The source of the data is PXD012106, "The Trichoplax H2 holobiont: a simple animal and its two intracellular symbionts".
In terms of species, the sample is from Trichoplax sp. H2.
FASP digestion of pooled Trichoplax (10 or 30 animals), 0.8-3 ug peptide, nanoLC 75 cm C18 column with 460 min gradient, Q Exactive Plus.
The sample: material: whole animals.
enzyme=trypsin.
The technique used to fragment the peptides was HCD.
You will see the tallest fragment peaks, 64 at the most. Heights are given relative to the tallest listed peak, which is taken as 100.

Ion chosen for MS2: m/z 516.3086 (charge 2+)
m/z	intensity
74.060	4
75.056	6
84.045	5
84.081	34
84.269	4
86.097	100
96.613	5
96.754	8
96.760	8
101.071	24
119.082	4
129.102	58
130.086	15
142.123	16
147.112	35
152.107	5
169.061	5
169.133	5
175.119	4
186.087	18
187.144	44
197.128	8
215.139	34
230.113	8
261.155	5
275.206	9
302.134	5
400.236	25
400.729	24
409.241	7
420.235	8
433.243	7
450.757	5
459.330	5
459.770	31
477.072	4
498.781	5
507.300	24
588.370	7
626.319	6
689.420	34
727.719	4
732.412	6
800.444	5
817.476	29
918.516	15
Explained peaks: 147.112 y1, 275.206 y2, 459.330 y4, 588.370 y5, 689.420 y6, 817.476 y7, 409.241 y7++, 918.516 y8, 459.770 y8++, 215.139 b2, 129.102 y1-H2O, 130.086 y1-NH3, 800.444 y7-NH3, 400.236 y7-H2O++, 400.729 y7-NH3++, 450.757 y8-H2O++, 197.128 b2-H2O, 626.319 b6-H2O, 187.144 a2, 507.300 prec-H2O++, 230.113 internal TQ, 302.134 internal TEA, 74.060 immonium T, 84.045 immonium E-H2O, 84.081 immonium K-NH3, 86.097 immonium L/I, 101.071 immonium Q
Suggested sequence: LTQTEAIKK (99%)
Chemical formula: C45H82N12O15
Precursor mass error: +0.4 ppm
Share of listed intensity explained: 82%
Bond coverage: 7 of 8
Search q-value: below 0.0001
Neutral mass: 1030.603 Da